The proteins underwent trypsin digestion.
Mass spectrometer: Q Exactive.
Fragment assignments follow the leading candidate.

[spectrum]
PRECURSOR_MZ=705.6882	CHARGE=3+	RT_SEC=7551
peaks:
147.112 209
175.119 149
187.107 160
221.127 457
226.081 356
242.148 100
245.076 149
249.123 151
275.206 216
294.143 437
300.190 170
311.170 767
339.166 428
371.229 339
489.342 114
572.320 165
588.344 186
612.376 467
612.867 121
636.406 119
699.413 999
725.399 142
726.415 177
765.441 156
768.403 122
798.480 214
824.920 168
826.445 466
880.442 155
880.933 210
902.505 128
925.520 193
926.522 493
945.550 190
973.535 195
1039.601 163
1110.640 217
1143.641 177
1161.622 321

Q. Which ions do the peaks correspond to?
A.
311.17  a3
339.17  b3
226.08  b2
275.21  y2
147.11  y1
973.54  y8
1143.64  y10
824.92  y14++
572.32  y10++
765.44  y6
880.44  y15-NH3++
902.51  y7
636.41  y5
489.34  y4
242.15  int(GLA)

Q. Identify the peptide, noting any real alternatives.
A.
* (pyro)-QNIQNDEFGLAHEFTIKK (99%)
Likely interfering peptide: TFTDFVSGAPIVR, 2+, precursor 705.37. Ions: y1 175.12, b2 249.12, y6 612.38, y7 699.41, y8 798.48, y9 945.55, y11 1161.62